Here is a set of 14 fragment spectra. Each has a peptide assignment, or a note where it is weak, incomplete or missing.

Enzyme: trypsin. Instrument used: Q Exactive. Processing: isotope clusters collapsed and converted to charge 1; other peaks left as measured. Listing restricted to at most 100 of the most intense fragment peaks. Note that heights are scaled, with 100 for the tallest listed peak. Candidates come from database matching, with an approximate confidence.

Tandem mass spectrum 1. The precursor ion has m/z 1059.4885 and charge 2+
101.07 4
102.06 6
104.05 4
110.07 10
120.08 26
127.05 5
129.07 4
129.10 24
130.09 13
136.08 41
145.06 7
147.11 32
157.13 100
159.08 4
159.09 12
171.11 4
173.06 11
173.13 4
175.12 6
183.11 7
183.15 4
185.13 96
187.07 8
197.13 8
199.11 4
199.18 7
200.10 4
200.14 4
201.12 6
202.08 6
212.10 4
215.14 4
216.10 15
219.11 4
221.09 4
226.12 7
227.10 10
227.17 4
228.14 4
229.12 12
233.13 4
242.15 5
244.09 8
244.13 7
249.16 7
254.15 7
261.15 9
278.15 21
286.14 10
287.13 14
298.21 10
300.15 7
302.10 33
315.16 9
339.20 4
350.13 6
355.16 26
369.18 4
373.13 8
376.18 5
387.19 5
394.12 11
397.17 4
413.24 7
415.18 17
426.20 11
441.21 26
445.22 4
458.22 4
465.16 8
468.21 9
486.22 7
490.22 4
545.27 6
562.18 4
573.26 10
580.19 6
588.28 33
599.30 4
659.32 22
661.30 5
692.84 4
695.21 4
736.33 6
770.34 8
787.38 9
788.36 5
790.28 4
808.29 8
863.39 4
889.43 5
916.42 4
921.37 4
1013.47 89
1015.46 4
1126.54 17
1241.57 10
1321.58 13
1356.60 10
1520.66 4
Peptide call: AILN(+0.98)GEYDDLPEQAFYMK [0.99]
PTMs: deamidation on N4
Chemical formula: C96H140N20O32S
Monoisotopic mass: 2116.9663 Da
Precursor neutral mass: 2116.962 Da
Peak identities: 147.11 y1+ | 278.15 y2+ | 441.21 y3+ | 588.28 y4+ | 659.32 y5+ | 787.38 y6+ | 916.42 y7+ | 1013.47 y8+ | 1126.54 y9+ | 1241.57 y10+ | 1356.60 y11+ | 185.13 b2+ | 298.21 b3+ | 413.24 b4+ | 599.30 b6+ | 129.10 y1-H2O+ | 130.09 y1-NH3+ | 770.34 y6-NH3+ | 1015.46 y17-NH3++ | 157.13 a2+ | 145.06 internal N(+0.98)G-CO | 159.08 internal GE-CO | 173.06 internal N(+0.98)G | 187.07 internal GE | 199.11 internal PE-CO | 199.18 internal IL-CO | 200.10 internal QA | 201.12 internal LN(+0.98)-CO | 219.11 internal AF | 227.10 internal PE | 227.17 internal IL | 229.12 internal LN(+0.98) | 286.14 internal LN(+0.98)G | 302.10 internal N(+0.98)GE | 350.13 internal GEY | 355.16 internal PEQ | 394.12 internal YDD | 415.18 internal LN(+0.98)GE | 426.20 internal PEQA | 465.16 internal N(+0.98)GEY | 573.26 internal PEQAF | 736.33 internal PEQAFY | 101.07 imm. Q | 102.06 imm. E | 104.05 imm. M | 120.08 imm. F | 136.08 imm. Y

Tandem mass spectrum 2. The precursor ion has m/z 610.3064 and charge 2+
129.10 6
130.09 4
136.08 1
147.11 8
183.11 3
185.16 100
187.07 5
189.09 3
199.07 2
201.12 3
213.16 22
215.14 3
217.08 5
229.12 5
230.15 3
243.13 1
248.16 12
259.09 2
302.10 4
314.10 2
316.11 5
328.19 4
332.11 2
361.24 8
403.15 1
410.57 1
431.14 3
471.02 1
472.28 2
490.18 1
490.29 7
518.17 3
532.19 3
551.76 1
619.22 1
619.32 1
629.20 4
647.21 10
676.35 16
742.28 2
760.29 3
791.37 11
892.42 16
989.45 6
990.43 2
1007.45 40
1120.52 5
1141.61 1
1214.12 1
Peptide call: VLDTN(+0.98)GEEITK [0.99]
PTMs: deamidation on N5
Chemical formula: C51H86N12O22
Monoisotopic mass: 1218.5980 Da
Precursor neutral mass: 1218.598 Da
Peak identities: 147.11 y1+ | 248.16 y2+ | 361.24 y3+ | 490.29 y4+ | 619.32 y5+ | 676.35 y6+ | 791.37 y7+ | 892.42 y8+ | 1007.45 y9+ | 213.16 b2+ | 328.19 b3+ | 129.10 y1-H2O+ | 130.09 y1-NH3+ | 230.15 y2-H2O+ | 472.28 y4-H2O+ | 990.43 y9-NH3+ | 551.76 y10-H2O++ | 185.16 a2+ | 187.07 internal GE | 189.09 internal DT-CO | 199.07 internal DT-H2O | 201.12 internal LD-CO | 215.14 internal IT | 217.08 internal DT | 229.12 internal LD | 243.13 internal EI | 259.09 internal EE | 302.10 internal N(+0.98)GE | 314.10 internal DTN(+0.98)-H2O | 316.11 internal GEE | 332.11 internal DTN(+0.98) | 403.15 internal TN(+0.98)GE | 431.14 internal N(+0.98)GEE

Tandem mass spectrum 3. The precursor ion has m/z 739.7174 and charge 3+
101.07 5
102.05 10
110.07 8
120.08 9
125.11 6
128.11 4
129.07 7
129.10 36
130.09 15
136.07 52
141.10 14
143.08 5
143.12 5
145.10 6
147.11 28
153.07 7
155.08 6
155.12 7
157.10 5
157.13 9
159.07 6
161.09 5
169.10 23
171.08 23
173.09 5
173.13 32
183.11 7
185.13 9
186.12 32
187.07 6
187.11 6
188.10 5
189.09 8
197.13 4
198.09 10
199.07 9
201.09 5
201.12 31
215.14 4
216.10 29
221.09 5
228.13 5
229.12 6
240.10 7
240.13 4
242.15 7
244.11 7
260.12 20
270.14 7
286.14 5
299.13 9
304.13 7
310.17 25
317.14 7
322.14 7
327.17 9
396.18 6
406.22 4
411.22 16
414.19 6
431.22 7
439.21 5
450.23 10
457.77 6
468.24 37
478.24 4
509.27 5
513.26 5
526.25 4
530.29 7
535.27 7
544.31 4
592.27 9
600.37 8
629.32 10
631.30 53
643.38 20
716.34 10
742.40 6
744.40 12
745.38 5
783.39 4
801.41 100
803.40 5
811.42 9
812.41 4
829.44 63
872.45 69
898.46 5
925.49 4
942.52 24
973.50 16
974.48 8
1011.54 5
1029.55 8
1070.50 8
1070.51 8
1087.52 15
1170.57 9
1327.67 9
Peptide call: LSGTK(+57.02)VGEISTNTAGLYGTYK [0.70] or another sequence or form [0.30]
Precursor neutral mass: 2216.130 Da
Peak identities: 147.11 y1+ | 310.17 y2+ | 411.22 y3+ | 468.24 y4+ | 631.30 y5+ | 801.41 y7+ | 872.45 y8+ | 973.50 y9+ | 201.12 b2+ | 544.31 b5+ | 643.38 b6+ | 829.44 b8+ | 942.52 b9+ | 1029.55 b10+ | 129.10 y1-H2O+ | 130.09 y1-NH3+ | 450.23 y4-H2O+ | 783.39 y7-H2O+ | 478.24 y9-H2O++ | 1070.51 y10-NH3+ | 535.27 y10-H2O++ | 1170.57 y11-H2O+ | 183.11 b2-H2O+ | 240.13 b3-H2O+ | 811.42 b8-H2O+ | 812.41 b8-NH3+ | 406.22 b8-H2O++ | 925.49 b9-NH3+ | 1011.54 b10-H2O+ | 1327.67 b13-H2O+ | 173.13 a2+ | 101.07 internal AG-CO | 129.07 internal AG | 145.10 internal TA-CO | 155.08 internal TA-H2O | 157.10 internal VG | 159.07 internal GT | 161.09 internal ST-CO | 171.08 internal ST-H2O | 173.09 internal TA | 187.07 internal GE | 188.10 internal TN-CO | 189.09 internal ST | 198.09 internal TN-H2O | 216.10 internal TN | 221.09 internal YG | 242.15 internal AGL | 286.14 internal VGE | 299.13 internal TNT-H2O | 304.13 internal YGT-H2O | 317.14 internal TNT | 322.14 internal YGT | 431.22 internal SGTK(+57.02) | 102.05 imm. E | 136.07 imm. Y

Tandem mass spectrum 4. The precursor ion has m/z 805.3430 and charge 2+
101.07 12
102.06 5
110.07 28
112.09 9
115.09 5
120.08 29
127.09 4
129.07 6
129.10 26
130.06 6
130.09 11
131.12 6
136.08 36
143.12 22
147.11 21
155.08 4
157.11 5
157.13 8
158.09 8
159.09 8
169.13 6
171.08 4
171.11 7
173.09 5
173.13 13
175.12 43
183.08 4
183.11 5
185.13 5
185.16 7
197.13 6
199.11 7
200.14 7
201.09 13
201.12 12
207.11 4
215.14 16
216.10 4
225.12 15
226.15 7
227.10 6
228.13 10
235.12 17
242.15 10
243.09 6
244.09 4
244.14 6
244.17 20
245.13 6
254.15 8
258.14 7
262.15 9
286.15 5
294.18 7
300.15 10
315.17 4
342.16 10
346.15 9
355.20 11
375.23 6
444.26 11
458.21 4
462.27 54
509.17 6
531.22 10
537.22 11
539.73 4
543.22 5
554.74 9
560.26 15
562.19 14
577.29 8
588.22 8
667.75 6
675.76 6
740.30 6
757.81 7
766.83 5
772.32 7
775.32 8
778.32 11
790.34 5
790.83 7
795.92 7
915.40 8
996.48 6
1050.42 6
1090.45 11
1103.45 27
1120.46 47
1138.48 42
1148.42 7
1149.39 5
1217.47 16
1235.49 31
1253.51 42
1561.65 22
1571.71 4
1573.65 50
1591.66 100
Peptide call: IQDDNVYFDSLSR, carrying a calcium ion in place of two protons (+37.947 Da) at an undetermined site [0.90]
Precursor neutral mass: 1608.671 Da
Peak identities: 175.12 y1+ | 262.15 y2+ | 375.23 y3+ | 462.27 y4+ | 577.29 y5+ | 1253.51 y10+ | 242.15 b2+ | 1148.42 b9+ | 157.11 y1-H2O+ | 158.09 y1-NH3+ | 244.14 y2-H2O+ | 245.13 y2-NH3+ | 444.26 y4-H2O+ | 560.26 y5-NH3+ | 1235.49 y10-H2O+ | 675.76 y11-H2O++ | 225.12 b2-NH3+ | 101.07 imm. Q | 112.09 imm. R-NH3 | 120.08 imm. F | 136.08 imm. Y

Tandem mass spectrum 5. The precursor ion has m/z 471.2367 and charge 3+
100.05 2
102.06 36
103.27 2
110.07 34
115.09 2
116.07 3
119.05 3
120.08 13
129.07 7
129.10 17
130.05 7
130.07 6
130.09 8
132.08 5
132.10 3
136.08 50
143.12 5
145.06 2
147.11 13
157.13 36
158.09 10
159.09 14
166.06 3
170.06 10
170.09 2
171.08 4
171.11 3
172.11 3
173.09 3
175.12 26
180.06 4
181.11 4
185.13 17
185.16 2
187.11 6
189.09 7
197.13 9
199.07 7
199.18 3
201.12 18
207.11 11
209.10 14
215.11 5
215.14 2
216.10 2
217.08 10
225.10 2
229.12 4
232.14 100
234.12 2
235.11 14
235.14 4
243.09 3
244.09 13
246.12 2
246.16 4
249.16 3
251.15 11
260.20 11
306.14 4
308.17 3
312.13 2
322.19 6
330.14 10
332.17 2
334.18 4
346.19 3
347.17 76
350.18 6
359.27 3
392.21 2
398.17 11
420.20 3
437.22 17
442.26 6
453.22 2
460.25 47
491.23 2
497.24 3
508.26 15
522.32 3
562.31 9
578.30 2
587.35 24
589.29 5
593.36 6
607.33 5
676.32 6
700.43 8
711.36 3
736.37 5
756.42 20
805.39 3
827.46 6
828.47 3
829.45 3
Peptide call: WLHAVESELN(+0.98)GR [0.99]
PTMs: deamidation on N10
Chemical formula: C62H94N18O20
Monoisotopic mass: 1410.6892 Da
Precursor neutral mass: 1410.688 Da
Peak identities: 175.12 y1+ | 232.14 y2+ | 347.17 y3+ | 460.25 y4+ | 589.29 y5+ | 676.32 y6+ | 437.22 b3+ | 508.26 b4+ | 607.33 b5+ | 736.37 b6+ | 158.09 y1-NH3+ | 215.11 y2-NH3+ | 330.14 y3-NH3+ | 805.39 b7-H2O+ | 308.17 internal HAV | 322.19 internal LHA | 102.06 imm. E | 110.07 imm. H | 159.09 imm. W

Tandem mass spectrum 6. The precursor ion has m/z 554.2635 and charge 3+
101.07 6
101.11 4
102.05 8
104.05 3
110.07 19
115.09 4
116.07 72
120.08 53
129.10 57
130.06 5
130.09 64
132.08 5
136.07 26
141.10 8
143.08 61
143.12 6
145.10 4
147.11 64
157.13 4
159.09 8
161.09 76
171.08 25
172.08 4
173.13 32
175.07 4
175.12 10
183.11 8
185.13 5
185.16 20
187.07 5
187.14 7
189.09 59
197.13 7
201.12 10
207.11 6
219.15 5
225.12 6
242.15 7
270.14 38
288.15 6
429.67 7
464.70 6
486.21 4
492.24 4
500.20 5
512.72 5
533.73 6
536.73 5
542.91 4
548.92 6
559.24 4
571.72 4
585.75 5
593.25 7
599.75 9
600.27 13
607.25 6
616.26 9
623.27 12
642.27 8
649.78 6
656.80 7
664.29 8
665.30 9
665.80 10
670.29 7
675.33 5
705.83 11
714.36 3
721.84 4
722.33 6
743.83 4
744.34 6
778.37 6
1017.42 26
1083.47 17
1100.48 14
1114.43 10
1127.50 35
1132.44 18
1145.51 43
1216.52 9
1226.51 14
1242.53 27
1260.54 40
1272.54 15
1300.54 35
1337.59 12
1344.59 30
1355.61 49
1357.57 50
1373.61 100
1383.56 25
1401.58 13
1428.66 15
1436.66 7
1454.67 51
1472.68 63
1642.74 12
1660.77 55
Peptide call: STVIDSVMQTAETLK with a calcium ion in place of two protons (+37.947 Da); the site is not settled [0.90]
Precursor neutral mass: 1659.769 Da
Peak identities: 147.11 y1+ | 1260.54 y11+ | 1472.68 y13+ | 189.09 b2+ | 288.15 b3+ | 1300.54 b12+ | 1401.58 b13+ | 129.10 y1-H2O+ | 130.09 y1-NH3+ | 1242.53 y11-H2O+ | 1355.61 y12-H2O+ | 1454.67 y13-H2O+ | 778.37 y14-H2O++ | 171.08 b2-H2O+ | 270.14 b3-H2O+ | 1383.56 b13-H2O+ | 161.09 a2+ | 1272.54 a12+ | 1660.77 parent+ | 173.13 internal TV-CO | 183.11 internal TV-H2O | 201.12 internal TV | 101.07 imm. Q | 101.11 imm. K | 102.05 imm. E | 104.05 imm. M | 172.08 b2-H2O+ isotope

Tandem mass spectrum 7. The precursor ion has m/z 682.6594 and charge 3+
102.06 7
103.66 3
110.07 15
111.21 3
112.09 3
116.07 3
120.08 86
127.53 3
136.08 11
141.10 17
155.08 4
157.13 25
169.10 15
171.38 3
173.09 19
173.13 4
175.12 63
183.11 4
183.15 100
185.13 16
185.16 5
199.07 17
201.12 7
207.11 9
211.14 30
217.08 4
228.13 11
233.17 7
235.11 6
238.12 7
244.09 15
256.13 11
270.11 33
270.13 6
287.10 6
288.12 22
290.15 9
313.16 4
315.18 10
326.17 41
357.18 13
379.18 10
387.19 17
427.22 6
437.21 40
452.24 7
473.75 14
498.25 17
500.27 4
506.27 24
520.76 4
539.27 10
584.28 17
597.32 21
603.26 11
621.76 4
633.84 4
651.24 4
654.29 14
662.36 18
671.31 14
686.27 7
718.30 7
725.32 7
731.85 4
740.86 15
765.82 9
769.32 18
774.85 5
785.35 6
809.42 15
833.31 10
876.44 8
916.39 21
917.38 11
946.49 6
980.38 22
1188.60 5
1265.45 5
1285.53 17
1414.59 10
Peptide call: PIDTAVINELFDDSHGM(+15.99)R [0.98]
PTMs: oxidation on M17
Chemical formula: C87H136N24O31S
Monoisotopic mass: 2044.9524 Da
Precursor neutral mass: 2044.956 Da
Peak identities: 175.12 y1+ | 379.18 y3+ | 603.26 y5+ | 718.30 y6+ | 833.31 y7+ | 980.38 y8+ | 725.32 y12++ | 774.85 y13++ | 211.14 b2+ | 326.17 b3+ | 427.22 b4+ | 498.25 b5+ | 597.32 b6+ | 315.18 y3-CH4SO+ | 539.27 y5-CH4SO+ | 654.29 y6-CH4SO+ | 769.32 y7-CH4SO+ | 916.39 y8-CH4SO+ | 183.15 a2+ | 270.11 internal DTA-H2O | 288.12 internal DTA | 357.18 internal INE | 387.19 internal DTAV | 102.06 imm. E | 110.07 imm. H | 112.09 imm. R-NH3 | 120.08 imm. F

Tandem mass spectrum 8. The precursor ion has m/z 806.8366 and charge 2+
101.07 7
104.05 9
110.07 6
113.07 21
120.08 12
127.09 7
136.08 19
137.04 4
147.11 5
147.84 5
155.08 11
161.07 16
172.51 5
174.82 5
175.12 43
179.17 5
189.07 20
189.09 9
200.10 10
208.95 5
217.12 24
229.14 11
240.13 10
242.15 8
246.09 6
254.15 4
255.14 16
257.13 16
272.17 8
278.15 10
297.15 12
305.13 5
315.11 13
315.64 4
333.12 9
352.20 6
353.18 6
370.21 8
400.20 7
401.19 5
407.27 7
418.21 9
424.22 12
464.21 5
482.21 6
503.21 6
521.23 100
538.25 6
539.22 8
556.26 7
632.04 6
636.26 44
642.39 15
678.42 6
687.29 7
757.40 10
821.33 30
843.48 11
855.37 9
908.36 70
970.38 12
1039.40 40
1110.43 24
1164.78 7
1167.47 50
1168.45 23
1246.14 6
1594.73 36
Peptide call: GMGSLGAMSGQN(+0.98)GSSDR [0.99]
PTMs: deamidation on N12
Chemical formula: C60H101N21O27S2
Monoisotopic mass: 1611.6617 Da
Precursor neutral mass: 1611.659 Da
Peak identities: 175.12 y1+ | 464.21 y4+ | 521.23 y5+ | 636.26 y6+ | 821.33 y8+ | 908.36 y9+ | 1039.40 y10+ | 1110.43 y11+ | 1167.47 y12+ | 189.07 b2+ | 246.09 b3+ | 333.12 b4+ | 503.21 y5-H2O+ | 315.11 b4-H2O+ | 556.26 b7-H2O+ | 687.29 b8-H2O+ | 161.07 a2+ | 242.15 internal LGA | 101.07 imm. Q | 104.05 imm. M

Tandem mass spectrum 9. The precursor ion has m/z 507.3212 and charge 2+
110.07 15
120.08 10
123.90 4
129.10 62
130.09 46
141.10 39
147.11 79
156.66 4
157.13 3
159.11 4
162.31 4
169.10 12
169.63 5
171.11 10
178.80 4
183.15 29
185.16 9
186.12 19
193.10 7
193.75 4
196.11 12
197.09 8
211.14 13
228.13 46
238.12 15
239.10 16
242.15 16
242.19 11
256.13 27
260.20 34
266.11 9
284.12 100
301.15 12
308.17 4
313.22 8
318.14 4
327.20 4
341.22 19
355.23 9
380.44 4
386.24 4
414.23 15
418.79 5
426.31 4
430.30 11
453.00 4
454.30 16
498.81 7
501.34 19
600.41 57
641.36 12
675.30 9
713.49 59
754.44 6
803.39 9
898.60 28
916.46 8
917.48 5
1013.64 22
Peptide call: DK(+57.02)IVAGLLK [0.75] or another sequence or form [0.25]
Precursor neutral mass: 1012.628 Da
Peak identities: 147.11 y1+ | 260.20 y2+ | 430.30 y4+ | 501.34 y5+ | 600.41 y6+ | 713.49 y7+ | 898.60 y8+ | 301.15 b2+ | 414.23 b3+ | 641.36 b6+ | 754.44 b7+ | 129.10 y1-H2O+ | 130.09 y1-NH3+ | 242.19 y2-H2O+ | 284.12 b2-NH3+ | 386.24 a3+ | 498.81 parent-NH3++ | 171.11 internal VA | 228.13 internal VAG | 242.15 internal AGL | 341.22 internal IVAG | 355.23 internal AGLL

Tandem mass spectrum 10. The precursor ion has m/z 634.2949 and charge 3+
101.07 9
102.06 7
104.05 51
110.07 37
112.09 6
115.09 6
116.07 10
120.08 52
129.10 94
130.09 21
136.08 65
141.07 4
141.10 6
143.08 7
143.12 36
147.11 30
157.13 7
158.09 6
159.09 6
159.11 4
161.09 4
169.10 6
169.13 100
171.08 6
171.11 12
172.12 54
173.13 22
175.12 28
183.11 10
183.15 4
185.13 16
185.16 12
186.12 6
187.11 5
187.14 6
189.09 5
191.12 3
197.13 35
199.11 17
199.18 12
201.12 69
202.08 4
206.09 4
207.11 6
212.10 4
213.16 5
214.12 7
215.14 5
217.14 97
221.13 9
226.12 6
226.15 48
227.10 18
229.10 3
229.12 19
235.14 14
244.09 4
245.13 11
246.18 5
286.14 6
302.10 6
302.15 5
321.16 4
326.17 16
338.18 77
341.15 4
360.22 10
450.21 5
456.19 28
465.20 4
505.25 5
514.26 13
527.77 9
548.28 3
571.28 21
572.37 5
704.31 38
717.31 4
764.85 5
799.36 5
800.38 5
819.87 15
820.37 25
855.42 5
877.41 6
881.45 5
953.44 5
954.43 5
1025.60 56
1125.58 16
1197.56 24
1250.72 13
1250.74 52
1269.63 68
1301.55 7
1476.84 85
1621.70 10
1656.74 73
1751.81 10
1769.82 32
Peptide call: unknown
Precursor neutral mass: 1899.863 Da

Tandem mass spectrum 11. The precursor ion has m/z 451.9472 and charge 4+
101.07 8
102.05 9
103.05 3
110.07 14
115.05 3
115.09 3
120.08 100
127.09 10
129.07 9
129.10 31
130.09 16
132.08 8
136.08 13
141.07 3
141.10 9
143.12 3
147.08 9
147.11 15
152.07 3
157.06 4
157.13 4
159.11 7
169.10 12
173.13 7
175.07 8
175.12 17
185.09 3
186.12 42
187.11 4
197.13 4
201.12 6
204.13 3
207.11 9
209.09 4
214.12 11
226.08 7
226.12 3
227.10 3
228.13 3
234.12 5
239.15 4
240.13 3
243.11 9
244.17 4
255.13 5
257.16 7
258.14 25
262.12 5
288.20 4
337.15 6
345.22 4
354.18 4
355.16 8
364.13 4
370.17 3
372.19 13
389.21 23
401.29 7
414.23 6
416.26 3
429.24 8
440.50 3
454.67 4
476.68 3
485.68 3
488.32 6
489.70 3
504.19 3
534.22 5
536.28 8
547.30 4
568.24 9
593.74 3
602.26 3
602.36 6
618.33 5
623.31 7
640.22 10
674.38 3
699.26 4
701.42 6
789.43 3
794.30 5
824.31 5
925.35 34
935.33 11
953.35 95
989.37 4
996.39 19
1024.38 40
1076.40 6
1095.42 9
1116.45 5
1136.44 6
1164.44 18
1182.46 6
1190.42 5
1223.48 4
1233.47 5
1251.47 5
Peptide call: NVSSVDSPEAASSFNQK with a calcium ion in place of two protons (+37.947 Da) (unlocalised) [0.90]
Precursor neutral mass: 1803.760 Da
Peak identities: 147.11 y1+ | 389.21 y3+ | 536.28 y4+ | 623.31 y5+ | 214.12 b2+ | 640.22 b6+ | 824.31 b8+ | 953.35 b9+ | 1024.38 b10+ | 1095.42 b11+ | 1182.46 b12+ | 129.10 y1-H2O+ | 130.09 y1-NH3+ | 257.16 y2-H2O+ | 258.14 y2-NH3+ | 372.19 y3-NH3+ | 370.17 b4-H2O+ | 935.33 b9-H2O+ | 1164.44 b12-H2O+ | 1251.47 b13-H2O+ | 186.12 a2+ | 925.35 a9+ | 996.39 a10+ | 602.26 parent+++ | 147.08 internal SS-CO | 157.06 internal SS-H2O | 159.11 internal VS-CO | 169.10 internal VS-H2O | 175.07 internal SS | 185.09 internal SP | 187.11 internal VS | 209.09 internal PE-H2O | 227.10 internal PE | 234.12 internal FN-CO | 243.11 internal NQ | 262.12 internal FN | 101.07 imm. Q | 102.05 imm. E | 120.08 imm. F

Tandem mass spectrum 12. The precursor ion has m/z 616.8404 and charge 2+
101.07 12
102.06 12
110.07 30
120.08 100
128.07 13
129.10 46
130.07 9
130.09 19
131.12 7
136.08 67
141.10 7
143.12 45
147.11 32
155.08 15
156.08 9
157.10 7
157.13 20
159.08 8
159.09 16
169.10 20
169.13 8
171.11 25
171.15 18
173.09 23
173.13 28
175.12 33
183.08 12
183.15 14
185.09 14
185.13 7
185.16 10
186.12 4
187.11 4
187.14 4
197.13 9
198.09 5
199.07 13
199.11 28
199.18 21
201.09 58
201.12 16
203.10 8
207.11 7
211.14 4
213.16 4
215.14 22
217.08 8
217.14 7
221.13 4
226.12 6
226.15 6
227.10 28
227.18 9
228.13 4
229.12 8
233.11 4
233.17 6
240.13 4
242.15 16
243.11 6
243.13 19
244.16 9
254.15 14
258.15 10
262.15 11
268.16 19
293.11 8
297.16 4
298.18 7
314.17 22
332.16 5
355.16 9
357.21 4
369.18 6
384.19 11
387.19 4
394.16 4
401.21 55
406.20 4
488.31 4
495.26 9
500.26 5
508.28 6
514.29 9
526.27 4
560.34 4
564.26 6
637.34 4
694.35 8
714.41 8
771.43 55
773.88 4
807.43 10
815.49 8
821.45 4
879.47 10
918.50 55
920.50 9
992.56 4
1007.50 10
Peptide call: EAIFGVTIPER via the M+1 peak [0.99]
PTMs: none
Chemical formula: C56H90N14O17
Monoisotopic mass: 1230.6608 Da
Precursor neutral mass: 1231.666 Da (M+1 peak)
Peak identities: 175.12 y1+ | 401.21 y3+ | 514.29 y4+ | 714.41 y6+ | 771.43 y7+ | 918.50 y8+ | 201.09 b2+ | 314.17 b3+ | 384.19 y3-NH3+ | 183.08 b2-H2O+ | 102.06 a1+ | 173.09 a2+ | 240.13 internal GVT-H2O | 258.15 internal GVT | 120.08 imm. F

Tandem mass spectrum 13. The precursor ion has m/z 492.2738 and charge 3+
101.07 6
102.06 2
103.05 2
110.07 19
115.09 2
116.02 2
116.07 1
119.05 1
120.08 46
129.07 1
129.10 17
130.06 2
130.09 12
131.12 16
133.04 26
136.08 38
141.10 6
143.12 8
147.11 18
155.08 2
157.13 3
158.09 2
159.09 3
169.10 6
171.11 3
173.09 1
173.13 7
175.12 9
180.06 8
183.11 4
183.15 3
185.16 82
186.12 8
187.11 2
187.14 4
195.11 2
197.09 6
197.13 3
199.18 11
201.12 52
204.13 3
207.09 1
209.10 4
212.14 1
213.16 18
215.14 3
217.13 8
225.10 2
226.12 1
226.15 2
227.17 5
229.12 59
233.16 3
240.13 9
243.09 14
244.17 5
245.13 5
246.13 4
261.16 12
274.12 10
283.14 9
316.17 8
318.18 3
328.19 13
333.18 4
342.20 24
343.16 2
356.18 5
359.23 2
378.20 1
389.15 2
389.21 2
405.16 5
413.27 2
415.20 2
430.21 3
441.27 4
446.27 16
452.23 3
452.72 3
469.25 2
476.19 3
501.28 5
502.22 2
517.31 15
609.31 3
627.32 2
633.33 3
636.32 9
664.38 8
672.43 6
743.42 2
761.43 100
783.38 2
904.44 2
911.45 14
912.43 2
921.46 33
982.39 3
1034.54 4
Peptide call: VIDLLC(+57.02)PFAK(+57.02)GGK [0.75] or another sequence or form [0.25]
Precursor neutral mass: 1473.800 Da
Peak identities: 147.11 y1+ | 204.13 y2+ | 261.16 y3+ | 446.27 y4+ | 517.31 y5+ | 664.38 y6+ | 761.43 y7+ | 921.46 y8+ | 1034.54 y9+ | 213.16 b2+ | 328.19 b3+ | 441.27 b4+ | 129.10 y1-H2O+ | 130.09 y1-NH3+ | 186.12 y2-H2O+ | 187.11 y2-NH3+ | 904.44 y8-NH3+ | 452.72 y8-NH3++ | 185.16 a2+ | 413.27 a4+ | 199.18 internal LL-CO | 201.12 internal ID-CO | 217.13 internal PF-CO | 227.17 internal LL | 229.12 internal ID | 245.13 internal PF | 246.13 internal LC(+57.02)-CO | 274.12 internal LC(+57.02) | 316.17 internal PFA | 342.20 internal IDL | 405.16 internal C(+57.02)PF | 476.19 internal C(+57.02)PFA | 501.28 internal PFAK(+57.02) | 120.08 imm. F | 133.04 imm. C(cam)

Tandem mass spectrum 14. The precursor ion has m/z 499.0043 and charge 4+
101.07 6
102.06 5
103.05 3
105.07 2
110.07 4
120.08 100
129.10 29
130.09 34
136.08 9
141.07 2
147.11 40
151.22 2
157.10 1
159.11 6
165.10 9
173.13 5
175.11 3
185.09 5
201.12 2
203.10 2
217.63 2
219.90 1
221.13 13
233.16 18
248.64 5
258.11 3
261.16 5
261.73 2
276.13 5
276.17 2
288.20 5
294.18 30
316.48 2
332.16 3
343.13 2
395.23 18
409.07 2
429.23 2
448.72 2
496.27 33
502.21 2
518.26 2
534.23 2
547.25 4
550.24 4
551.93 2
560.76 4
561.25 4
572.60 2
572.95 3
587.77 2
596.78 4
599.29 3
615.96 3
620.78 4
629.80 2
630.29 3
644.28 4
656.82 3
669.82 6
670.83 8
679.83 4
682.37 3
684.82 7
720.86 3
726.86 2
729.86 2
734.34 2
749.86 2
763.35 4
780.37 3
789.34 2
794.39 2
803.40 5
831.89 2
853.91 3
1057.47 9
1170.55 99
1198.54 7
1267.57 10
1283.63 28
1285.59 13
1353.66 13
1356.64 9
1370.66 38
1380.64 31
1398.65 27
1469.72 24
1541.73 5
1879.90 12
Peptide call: IFQEEIFGPVLSVTTFK, carrying a calcium ion in place of two protons (+37.947 Da) at an undetermined site [0.90]
Precursor neutral mass: 1991.988 Da
Peak identities: 147.11 y1+ | 294.18 y2+ | 395.23 y3+ | 496.27 y4+ | 248.64 y4++ | 682.37 y6+ | 1879.90 y16+ | 261.16 b2+ | 518.26 b4+ | 1198.54 b10+ | 1398.65 b12+ | 129.10 y1-H2O+ | 130.09 y1-NH3+ | 276.17 y2-H2O+ | 729.86 y13-NH3++ | 794.39 y14-NH3++ | 1380.64 b12-H2O+ | 233.16 a2+ | 1170.55 a10+ | 1370.66 a12+ | 173.13 internal LS-CO | 175.11 internal TT-CO | 185.09 internal TT-H2O | 201.12 internal LS | 203.10 internal TT | 258.11 internal QE | 276.13 internal FQ | 101.07 imm. Q | 102.06 imm. E | 120.08 imm. F